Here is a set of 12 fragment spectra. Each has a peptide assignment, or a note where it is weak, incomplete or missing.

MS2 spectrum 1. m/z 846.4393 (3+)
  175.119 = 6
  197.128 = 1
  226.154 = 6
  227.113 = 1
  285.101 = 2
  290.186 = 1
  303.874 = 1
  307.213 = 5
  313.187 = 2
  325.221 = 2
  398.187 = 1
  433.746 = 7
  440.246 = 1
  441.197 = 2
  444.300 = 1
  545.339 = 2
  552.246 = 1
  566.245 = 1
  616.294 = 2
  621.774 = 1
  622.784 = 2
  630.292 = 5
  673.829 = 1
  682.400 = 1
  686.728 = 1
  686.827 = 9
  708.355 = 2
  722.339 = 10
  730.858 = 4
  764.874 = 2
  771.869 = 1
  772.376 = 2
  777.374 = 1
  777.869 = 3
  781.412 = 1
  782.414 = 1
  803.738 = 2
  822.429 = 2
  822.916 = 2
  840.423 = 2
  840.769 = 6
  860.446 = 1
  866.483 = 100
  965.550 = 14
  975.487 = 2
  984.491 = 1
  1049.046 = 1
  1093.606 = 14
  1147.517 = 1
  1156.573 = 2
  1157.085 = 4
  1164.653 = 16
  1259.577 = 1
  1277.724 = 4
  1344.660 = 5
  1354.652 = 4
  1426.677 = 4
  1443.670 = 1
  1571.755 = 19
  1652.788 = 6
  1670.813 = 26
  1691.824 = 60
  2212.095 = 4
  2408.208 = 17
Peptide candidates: {"FEFVPSPGNHFIWYRGKWIR at M+1": "30%"}
Fragment assignments:
  175.119 = 6 = y1
  197.128 = 1 = ?
  226.154 = 6 = ?
  227.113 = 1 = ?
  285.101 = 2 = ?
  290.186 = 1 = ?
  303.874 = 1 = ?
  307.213 = 5 = ?
  313.187 = 2 = ?
  325.221 = 2 = ?
  398.187 = 1 = ?
  433.746 = 7 = ?
  440.246 = 1 = ?
  441.197 = 2 = ?
  444.300 = 1 = ?
  545.339 = 2 = ?
  552.246 = 1 = ?
  566.245 = 1 = ?
  616.294 = 2 = ?
  621.774 = 1 = b11-NH3 2+
  622.784 = 2 = ?
  630.292 = 5 = b11 2+
  673.829 = 1 = ?
  682.400 = 1 = ?
  686.728 = 1 = ?
  686.827 = 9 = b12 2+
  708.355 = 2 = ?
  722.339 = 10 = ?
  730.858 = 4 = ?
  764.874 = 2 = ?
  771.869 = 1 = ?
  772.376 = 2 = ?
  777.374 = 1 = ?
  777.869 = 3 = ?
  781.412 = 1 = ?
  782.414 = 1 = ?
  803.738 = 2 = ?
  822.429 = 2 = ?
  822.916 = 2 = ?
  840.423 = 2 = precursor-NH3 3+
  840.769 = 6 = ?
  860.446 = 1 = ?
  866.483 = 100 = ?
  965.550 = 14 = ?
  975.487 = 2 = ?
  984.491 = 1 = ?
  1049.046 = 1 = ?
  1093.606 = 14 = ?
  1147.517 = 1 = ?
  1156.573 = 2 = ?
  1157.085 = 4 = ?
  1164.653 = 16 = y8
  1259.577 = 1 = b11
  1277.724 = 4 = y9
  1344.660 = 5 = ?
  1354.652 = 4 = b12-H2O
  1426.677 = 4 = ?
  1443.670 = 1 = ?
  1571.755 = 19 = ?
  1652.788 = 6 = ?
  1670.813 = 26 = ?
  1691.824 = 60 = ?
  2212.095 = 4 = ?
  2408.208 = 17 = ?

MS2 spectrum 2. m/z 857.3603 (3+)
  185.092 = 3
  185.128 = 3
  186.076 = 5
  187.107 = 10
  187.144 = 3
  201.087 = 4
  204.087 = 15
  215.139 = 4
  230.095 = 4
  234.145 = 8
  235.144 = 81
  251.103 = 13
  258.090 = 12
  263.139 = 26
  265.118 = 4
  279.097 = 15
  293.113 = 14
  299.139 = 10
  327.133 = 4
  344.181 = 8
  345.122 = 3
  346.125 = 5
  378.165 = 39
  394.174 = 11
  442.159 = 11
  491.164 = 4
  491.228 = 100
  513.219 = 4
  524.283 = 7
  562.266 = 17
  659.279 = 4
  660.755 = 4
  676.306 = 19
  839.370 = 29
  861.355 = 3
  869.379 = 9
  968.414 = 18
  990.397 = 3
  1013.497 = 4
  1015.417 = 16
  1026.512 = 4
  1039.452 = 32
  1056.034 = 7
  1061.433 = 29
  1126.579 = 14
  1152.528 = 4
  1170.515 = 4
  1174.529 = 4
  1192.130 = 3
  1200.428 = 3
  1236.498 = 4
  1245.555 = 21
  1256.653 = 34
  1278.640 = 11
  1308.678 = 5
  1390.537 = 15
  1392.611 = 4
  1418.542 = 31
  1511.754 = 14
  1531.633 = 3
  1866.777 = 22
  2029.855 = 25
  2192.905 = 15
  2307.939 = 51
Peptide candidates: unidentified

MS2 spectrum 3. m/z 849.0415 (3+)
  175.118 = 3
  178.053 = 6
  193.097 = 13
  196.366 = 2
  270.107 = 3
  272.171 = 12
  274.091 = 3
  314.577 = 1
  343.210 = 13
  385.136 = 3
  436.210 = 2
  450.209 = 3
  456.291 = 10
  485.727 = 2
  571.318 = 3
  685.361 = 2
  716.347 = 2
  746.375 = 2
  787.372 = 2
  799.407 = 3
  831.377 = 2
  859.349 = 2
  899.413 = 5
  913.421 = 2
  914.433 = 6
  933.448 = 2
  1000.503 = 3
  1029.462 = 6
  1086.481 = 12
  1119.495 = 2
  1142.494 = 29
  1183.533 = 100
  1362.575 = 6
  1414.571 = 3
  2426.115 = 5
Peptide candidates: {"GYP[Oxidation]GLKGDEGEAGDPGDDNNDIAPR": "60%"}
Fragment assignments:
  175.118 = 3 = y1
  178.053 = 6 = ?
  193.097 = 13 = a2
  196.366 = 2 = ?
  270.107 = 3 = int(GDP)
  272.171 = 12 = y2
  274.091 = 3 = ?
  314.577 = 1 = ?
  343.210 = 13 = y3
  385.136 = 3 = int(DPGD)
  436.210 = 2 = ?
  450.209 = 3 = ?
  456.291 = 10 = y4
  485.727 = 2 = ?
  571.318 = 3 = y5
  685.361 = 2 = y6
  716.347 = 2 = ?
  746.375 = 2 = ?
  787.372 = 2 = b8-NH3
  799.407 = 3 = y7
  831.377 = 2 = ?
  859.349 = 2 = ?
  899.413 = 5 = ?
  913.421 = 2 = ?
  914.433 = 6 = y8
  933.448 = 2 = ?
  1000.503 = 3 = ?
  1029.462 = 6 = y9
  1086.481 = 12 = y10
  1119.495 = 2 = b11
  1142.494 = 29 = ?
  1183.533 = 100 = y11
  1362.575 = 6 = b14
  1414.571 = 3 = ?
  2426.115 = 5 = ?

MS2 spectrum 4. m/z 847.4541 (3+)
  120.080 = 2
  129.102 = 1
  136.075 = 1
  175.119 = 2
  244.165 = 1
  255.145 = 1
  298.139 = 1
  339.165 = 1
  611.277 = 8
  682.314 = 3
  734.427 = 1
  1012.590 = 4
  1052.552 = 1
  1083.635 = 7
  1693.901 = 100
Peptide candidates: unknown

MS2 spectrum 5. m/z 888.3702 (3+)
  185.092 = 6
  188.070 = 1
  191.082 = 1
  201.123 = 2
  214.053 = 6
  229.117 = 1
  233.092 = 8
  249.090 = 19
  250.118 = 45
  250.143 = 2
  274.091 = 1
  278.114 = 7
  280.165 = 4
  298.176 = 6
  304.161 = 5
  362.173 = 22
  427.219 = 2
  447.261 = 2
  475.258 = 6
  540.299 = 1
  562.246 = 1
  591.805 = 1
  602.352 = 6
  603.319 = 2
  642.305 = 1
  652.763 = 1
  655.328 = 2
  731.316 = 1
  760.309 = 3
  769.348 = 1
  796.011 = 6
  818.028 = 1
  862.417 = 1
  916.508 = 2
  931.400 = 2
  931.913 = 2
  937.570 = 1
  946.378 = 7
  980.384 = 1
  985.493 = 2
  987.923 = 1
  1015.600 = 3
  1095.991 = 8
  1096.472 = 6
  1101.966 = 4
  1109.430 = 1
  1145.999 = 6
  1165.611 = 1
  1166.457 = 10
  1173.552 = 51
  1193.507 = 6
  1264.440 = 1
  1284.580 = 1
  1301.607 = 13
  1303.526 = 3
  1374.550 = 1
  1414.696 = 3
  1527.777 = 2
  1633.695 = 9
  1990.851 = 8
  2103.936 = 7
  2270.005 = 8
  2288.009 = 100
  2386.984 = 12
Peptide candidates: {"NYPSLELDKMAHGYGEES[Phospho]EEER": "70%"}
Fragment assignments:
  185.092 = 6 = int(PS)
  188.070 = 1 = ?
  191.082 = 1 = ?
  201.123 = 2 = int(SL)
  214.053 = 6 = ?
  229.117 = 1 = int(LD)
  233.092 = 8 = ?
  249.090 = 19 = ?
  250.118 = 45 = a2
  250.143 = 2 = ?
  274.091 = 1 = ?
  278.114 = 7 = b2
  280.165 = 4 = int(PSL-H2O)
  298.176 = 6 = int(PSL)
  304.161 = 5 = y2
  362.173 = 22 = ?
  427.219 = 2 = int(PSLE)
  447.261 = 2 = ?
  475.258 = 6 = ?
  540.299 = 1 = int(PSLEL)
  562.246 = 1 = y4
  591.805 = 1 = ?
  602.352 = 6 = ?
  603.319 = 2 = ?
  642.305 = 1 = ?
  652.763 = 1 = ?
  655.328 = 2 = int(PSLELD)
  731.316 = 1 = ?
  760.309 = 3 = y6-H3PO4
  769.348 = 1 = ?
  796.011 = 6 = ?
  818.028 = 1 = ?
  862.417 = 1 = ?
  916.508 = 2 = ?
  931.400 = 2 = y16-H3PO4 2+
  931.913 = 2 = ?
  937.570 = 1 = ?
  946.378 = 7 = y8-H3PO4
  980.384 = 1 = y16 2+
  985.493 = 2 = ?
  987.923 = 1 = ?
  1015.600 = 3 = ?
  1095.991 = 8 = y19-H3PO4 2+
  1096.472 = 6 = ?
  1101.966 = 4 = ?
  1109.430 = 1 = y9-H3PO4
  1145.999 = 6 = ?
  1165.611 = 1 = ?
  1166.457 = 10 = y10-H3PO4
  1173.552 = 51 = b10-H2O
  1193.507 = 6 = y20 2+
  1264.440 = 1 = y10
  1284.580 = 1 = ?
  1301.607 = 13 = ?
  1303.526 = 3 = y11-H3PO4
  1374.550 = 1 = y12-H3PO4
  1414.696 = 3 = ?
  1527.777 = 2 = ?
  1633.695 = 9 = y14-H3PO4
  1990.851 = 8 = y17-H3PO4
  2103.936 = 7 = y18-H3PO4
  2270.005 = 8 = ?
  2288.009 = 100 = y20-H3PO4
  2386.984 = 12 = ?

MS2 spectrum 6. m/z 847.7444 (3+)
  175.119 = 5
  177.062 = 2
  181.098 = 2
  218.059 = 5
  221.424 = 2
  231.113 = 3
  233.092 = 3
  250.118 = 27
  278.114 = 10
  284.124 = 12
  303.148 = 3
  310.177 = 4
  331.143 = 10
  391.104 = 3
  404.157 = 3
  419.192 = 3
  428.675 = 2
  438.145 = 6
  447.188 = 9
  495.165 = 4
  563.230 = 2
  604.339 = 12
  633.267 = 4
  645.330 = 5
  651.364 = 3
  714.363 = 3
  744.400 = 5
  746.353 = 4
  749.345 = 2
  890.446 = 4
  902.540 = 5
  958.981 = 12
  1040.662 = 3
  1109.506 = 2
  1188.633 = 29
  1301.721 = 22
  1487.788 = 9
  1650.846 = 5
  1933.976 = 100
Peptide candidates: {"NYC[Carbamidomethyl]GLPGEYWLGNDK[Carbamidomethyl]ISQLTR": "70%"}
Fragment assignments:
  175.119 = 5 = y1
  177.062 = 2 = ?
  181.098 = 2 = ?
  218.059 = 5 = int(C[Carbamidomethyl]G)
  221.424 = 2 = ?
  231.113 = 3 = ?
  233.092 = 3 = ?
  250.118 = 27 = a2
  278.114 = 10 = b2
  284.124 = 12 = int(PGE)
  303.148 = 3 = ?
  310.177 = 4 = ?
  331.143 = 10 = int(C[Carbamidomethyl]GL)
  391.104 = 3 = ?
  404.157 = 3 = ?
  419.192 = 3 = ?
  428.675 = 2 = ?
  438.145 = 6 = b3
  447.188 = 9 = int(PGEY)
  495.165 = 4 = b4
  563.230 = 2 = ?
  604.339 = 12 = y5
  633.267 = 4 = int(PGEYW)
  645.330 = 5 = ?
  651.364 = 3 = y11 2+
  714.363 = 3 = ?
  744.400 = 5 = y12 2+
  746.353 = 4 = int(PGEYWL)
  749.345 = 2 = ?
  890.446 = 4 = y14 2+
  902.540 = 5 = y7
  958.981 = 12 = y16-NH3 2+
  1040.662 = 3 = ?
  1109.506 = 2 = ?
  1188.633 = 29 = y10
  1301.721 = 22 = y11
  1487.788 = 9 = y12
  1650.846 = 5 = y13
  1933.976 = 100 = y16

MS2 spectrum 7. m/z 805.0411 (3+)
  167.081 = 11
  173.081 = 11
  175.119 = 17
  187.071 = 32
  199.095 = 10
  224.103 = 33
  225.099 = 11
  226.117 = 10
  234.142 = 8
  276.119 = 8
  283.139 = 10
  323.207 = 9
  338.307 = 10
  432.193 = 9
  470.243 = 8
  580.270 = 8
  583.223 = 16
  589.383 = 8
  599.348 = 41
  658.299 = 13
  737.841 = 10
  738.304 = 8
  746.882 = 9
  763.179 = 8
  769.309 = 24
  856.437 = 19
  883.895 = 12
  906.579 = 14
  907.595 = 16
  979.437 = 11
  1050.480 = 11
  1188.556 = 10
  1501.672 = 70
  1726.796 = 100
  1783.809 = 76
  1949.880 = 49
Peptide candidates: {"DGWHSWPIAHQWPQGPSAVDAA": "90%"}
Fragment assignments:
  167.081 = 11 = ?
  173.081 = 11 = ?
  175.119 = 17 = ?
  187.071 = 32 = int(DA)
  199.095 = 10 = ?
  224.103 = 33 = ?
  225.099 = 11 = int(HS)
  226.117 = 10 = int(PQ)
  234.142 = 8 = ?
  276.119 = 8 = y3
  283.139 = 10 = int(PQG)
  323.207 = 9 = ?
  338.307 = 10 = ?
  432.193 = 9 = ?
  470.243 = 8 = ?
  580.270 = 8 = ?
  583.223 = 16 = b5
  589.383 = 8 = ?
  599.348 = 41 = ?
  658.299 = 13 = b11 2+
  737.841 = 10 = ?
  738.304 = 8 = ?
  746.882 = 9 = ?
  763.179 = 8 = ?
  769.309 = 24 = b6
  856.437 = 19 = ?
  883.895 = 12 = b15-NH3 2+
  906.579 = 14 = ?
  907.595 = 16 = ?
  979.437 = 11 = b8
  1050.480 = 11 = b9
  1188.556 = 10 = ?
  1501.672 = 70 = b12
  1726.796 = 100 = b14
  1783.809 = 76 = b15
  1949.880 = 49 = b17-H2O

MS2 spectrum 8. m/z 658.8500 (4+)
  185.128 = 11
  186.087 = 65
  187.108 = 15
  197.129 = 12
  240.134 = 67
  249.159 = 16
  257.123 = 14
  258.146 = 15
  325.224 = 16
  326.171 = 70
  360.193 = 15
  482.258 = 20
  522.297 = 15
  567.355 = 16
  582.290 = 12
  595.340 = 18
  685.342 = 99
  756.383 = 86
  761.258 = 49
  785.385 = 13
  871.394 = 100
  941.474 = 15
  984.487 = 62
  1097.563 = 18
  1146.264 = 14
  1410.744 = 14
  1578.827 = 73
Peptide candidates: {"GQAPLDPVYLPAALELLDAPEHFR": "90%"}
Fragment assignments:
  185.128 = 11 = int(AL)
  186.087 = 65 = b2
  187.108 = 15 = ?
  197.129 = 12 = int(PV)
  240.134 = 67 = int(PAA)
  249.159 = 16 = ?
  257.123 = 14 = b3
  258.146 = 15 = ?
  325.224 = 16 = ?
  326.171 = 70 = int(PLD)
  360.193 = 15 = int(PVY)
  482.258 = 20 = int(PAALE)
  522.297 = 15 = ?
  567.355 = 16 = ?
  582.290 = 12 = b6
  595.340 = 18 = ?
  685.342 = 99 = y5
  756.383 = 86 = y6
  761.258 = 49 = ?
  785.385 = 13 = ?
  871.394 = 100 = y7
  941.474 = 15 = b9
  984.487 = 62 = y8
  1097.563 = 18 = y9
  1146.264 = 14 = ?
  1410.744 = 14 = y12
  1578.827 = 73 = y14

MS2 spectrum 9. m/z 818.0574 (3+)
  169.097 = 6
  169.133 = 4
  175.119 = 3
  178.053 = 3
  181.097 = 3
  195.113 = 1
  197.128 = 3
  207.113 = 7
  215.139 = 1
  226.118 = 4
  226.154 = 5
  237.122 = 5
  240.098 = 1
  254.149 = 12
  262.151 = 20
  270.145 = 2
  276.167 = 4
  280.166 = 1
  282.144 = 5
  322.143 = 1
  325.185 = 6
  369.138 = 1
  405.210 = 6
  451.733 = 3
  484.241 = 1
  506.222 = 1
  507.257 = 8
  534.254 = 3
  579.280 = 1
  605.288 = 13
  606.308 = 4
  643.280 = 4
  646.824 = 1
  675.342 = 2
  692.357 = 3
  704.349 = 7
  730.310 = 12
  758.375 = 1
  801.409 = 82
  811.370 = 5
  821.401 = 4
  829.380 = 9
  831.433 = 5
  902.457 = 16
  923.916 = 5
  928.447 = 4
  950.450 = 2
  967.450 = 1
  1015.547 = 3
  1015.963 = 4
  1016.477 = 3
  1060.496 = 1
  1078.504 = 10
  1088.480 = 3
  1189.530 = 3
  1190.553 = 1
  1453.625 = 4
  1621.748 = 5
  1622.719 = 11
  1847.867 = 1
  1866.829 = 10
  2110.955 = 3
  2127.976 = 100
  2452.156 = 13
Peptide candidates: {"[Carbamidomethyl]-VPAPPSPQPATYTC[Carbamidomethyl]VVSHEDSR": "70%"}
Fragment assignments:
  169.097 = 6 = int(PA)
  169.133 = 4 = ?
  175.119 = 3 = y1
  178.053 = 3 = ?
  181.097 = 3 = ?
  195.113 = 1 = int(PP)
  197.128 = 3 = ?
  207.113 = 7 = ?
  215.139 = 1 = ?
  226.118 = 4 = int(PQ)
  226.154 = 5 = a2
  237.122 = 5 = ?
  240.098 = 1 = ?
  254.149 = 12 = b2
  262.151 = 20 = y2
  270.145 = 2 = int(PAT)
  276.167 = 4 = ?
  280.166 = 1 = ?
  282.144 = 5 = int(PPS)
  322.143 = 1 = y5 2+
  325.185 = 6 = b3
  369.138 = 1 = ?
  405.210 = 6 = ?
  451.733 = 3 = ?
  484.241 = 1 = ?
  506.222 = 1 = y4
  507.257 = 8 = int(PPSPQ)
  534.254 = 3 = int(PATYT)
  579.280 = 1 = ?
  605.288 = 13 = ?
  606.308 = 4 = ?
  643.280 = 4 = y5
  646.824 = 1 = ?
  675.342 = 2 = ?
  692.357 = 3 = ?
  704.349 = 7 = ?
  730.310 = 12 = y6
  758.375 = 1 = ?
  801.409 = 82 = ?
  811.370 = 5 = y14 2+
  821.401 = 4 = ?
  829.380 = 9 = y7
  831.433 = 5 = b8
  902.457 = 16 = ?
  923.916 = 5 = y16 2+
  928.447 = 4 = y8
  950.450 = 2 = ?
  967.450 = 1 = y17 2+
  1015.547 = 3 = ?
  1015.963 = 4 = y18 2+
  1016.477 = 3 = ?
  1060.496 = 1 = ?
  1078.504 = 10 = ?
  1088.480 = 3 = y9
  1189.530 = 3 = y10
  1190.553 = 1 = ?
  1453.625 = 4 = y12
  1621.748 = 5 = y14
  1622.719 = 11 = ?
  1847.867 = 1 = ?
  1866.829 = 10 = ?
  2110.955 = 3 = y19-NH3
  2127.976 = 100 = y19
  2452.156 = 13 = precursor

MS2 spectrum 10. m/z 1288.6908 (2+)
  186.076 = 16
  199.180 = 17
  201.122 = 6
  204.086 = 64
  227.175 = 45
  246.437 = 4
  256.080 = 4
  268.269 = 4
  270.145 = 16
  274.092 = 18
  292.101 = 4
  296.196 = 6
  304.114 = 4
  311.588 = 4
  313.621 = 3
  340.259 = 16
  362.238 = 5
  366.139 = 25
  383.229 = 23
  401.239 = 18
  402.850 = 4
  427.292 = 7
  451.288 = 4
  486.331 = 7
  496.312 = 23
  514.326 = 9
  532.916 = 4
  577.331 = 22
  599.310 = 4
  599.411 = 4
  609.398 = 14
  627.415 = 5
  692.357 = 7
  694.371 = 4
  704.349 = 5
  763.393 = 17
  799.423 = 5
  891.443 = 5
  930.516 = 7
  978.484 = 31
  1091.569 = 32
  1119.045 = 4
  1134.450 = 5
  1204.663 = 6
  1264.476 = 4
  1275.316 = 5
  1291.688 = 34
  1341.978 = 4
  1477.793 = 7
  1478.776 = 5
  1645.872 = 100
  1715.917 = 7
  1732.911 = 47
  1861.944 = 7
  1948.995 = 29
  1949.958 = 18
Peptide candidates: {"LLISSLSESPASVSILSQADNTSKK at M+1": "99%"}
Fragment assignments:
  186.076 = 16 = ?
  199.180 = 17 = a2
  201.122 = 6 = int(IS)
  204.086 = 64 = ?
  227.175 = 45 = b2
  246.437 = 4 = ?
  256.080 = 4 = ?
  268.269 = 4 = ?
  270.145 = 16 = ?
  274.092 = 18 = ?
  292.101 = 4 = ?
  296.196 = 6 = ?
  304.114 = 4 = int(SES)
  311.588 = 4 = ?
  313.621 = 3 = ?
  340.259 = 16 = b3
  362.238 = 5 = y3
  366.139 = 25 = ?
  383.229 = 23 = ?
  401.239 = 18 = int(LISS)
  402.850 = 4 = ?
  427.292 = 7 = b4
  451.288 = 4 = ?
  486.331 = 7 = a5
  496.312 = 23 = b5-H2O
  514.326 = 9 = b5
  532.916 = 4 = ?
  577.331 = 22 = y5
  599.310 = 4 = ?
  599.411 = 4 = a6
  609.398 = 14 = b6-H2O
  627.415 = 5 = b6
  692.357 = 7 = y6
  694.371 = 4 = ?
  704.349 = 5 = ?
  763.393 = 17 = y7
  799.423 = 5 = ?
  891.443 = 5 = y8
  930.516 = 7 = b9
  978.484 = 31 = y9
  1091.569 = 32 = y10
  1119.045 = 4 = ?
  1134.450 = 5 = ?
  1204.663 = 6 = y11
  1264.476 = 4 = ?
  1275.316 = 5 = ?
  1291.688 = 34 = y12
  1341.978 = 4 = ?
  1477.793 = 7 = y14
  1478.776 = 5 = ?
  1645.872 = 100 = y16
  1715.917 = 7 = ?
  1732.911 = 47 = y17
  1861.944 = 7 = y18
  1948.995 = 29 = y19
  1949.958 = 18 = ?

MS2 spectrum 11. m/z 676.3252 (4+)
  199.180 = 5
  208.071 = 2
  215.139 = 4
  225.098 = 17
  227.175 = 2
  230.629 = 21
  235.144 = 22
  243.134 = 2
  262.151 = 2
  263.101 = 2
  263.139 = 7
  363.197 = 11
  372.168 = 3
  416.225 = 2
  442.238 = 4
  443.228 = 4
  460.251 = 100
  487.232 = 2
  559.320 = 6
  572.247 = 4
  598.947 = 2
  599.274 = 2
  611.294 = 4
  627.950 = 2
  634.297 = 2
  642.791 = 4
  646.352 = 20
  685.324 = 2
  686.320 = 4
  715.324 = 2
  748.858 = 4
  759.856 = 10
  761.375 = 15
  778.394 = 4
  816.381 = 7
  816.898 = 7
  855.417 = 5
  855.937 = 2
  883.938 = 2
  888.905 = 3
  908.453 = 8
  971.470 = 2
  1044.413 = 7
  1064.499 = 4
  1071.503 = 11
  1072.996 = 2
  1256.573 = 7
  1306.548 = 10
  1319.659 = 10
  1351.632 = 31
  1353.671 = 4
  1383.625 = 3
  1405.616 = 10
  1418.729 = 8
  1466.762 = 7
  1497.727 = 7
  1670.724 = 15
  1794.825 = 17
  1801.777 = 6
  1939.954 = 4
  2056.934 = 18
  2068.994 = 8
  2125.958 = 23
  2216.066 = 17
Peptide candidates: not identified

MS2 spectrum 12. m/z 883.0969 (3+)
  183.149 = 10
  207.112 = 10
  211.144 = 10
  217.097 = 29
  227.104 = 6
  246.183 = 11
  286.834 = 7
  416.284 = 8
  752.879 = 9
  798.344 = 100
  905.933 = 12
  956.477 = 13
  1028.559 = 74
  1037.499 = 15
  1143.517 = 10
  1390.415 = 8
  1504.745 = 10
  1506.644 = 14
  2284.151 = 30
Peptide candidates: {"FSEPLYTFSAPEDLPEGSEIGIVK, carrying a sodium ion in place of a proton (+21.982 Da) at an undetermined site": "40%"}
Fragment assignments:
  183.149 = 10 = int(PL-CO)
  207.112 = 10 = a2
  211.144 = 10 = int(PL)
  217.097 = 29 = b2-H2O
  227.104 = 6 = int(EP)
  246.183 = 11 = y2
  286.834 = 7 = ?
  416.284 = 8 = y4
  752.879 = 9 = y14 2+
  798.344 = 100 = ?
  905.933 = 12 = ?
  956.477 = 13 = ?
  1028.559 = 74 = y10
  1037.499 = 15 = y19 2+
  1143.517 = 10 = b10
  1390.415 = 8 = ?
  1504.745 = 10 = y14
  1506.644 = 14 = b13
  2284.151 = 30 = y21

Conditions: The analysed material came from Homo sapiens. Label-free proteomics of cerebrospinal fluid from children with bacterial meningitis, viral meningitis and non-infected hospital controls. The aim is to find proteins that distinguish bacterial meningitis from the other groups as diagnostic biomarkers. Digestion enzyme: trypsin. The mass spectrometer was Q Exactive. The peak lists were processed by MaxQuant, which moves fragments of known charge to their 1+ m/z.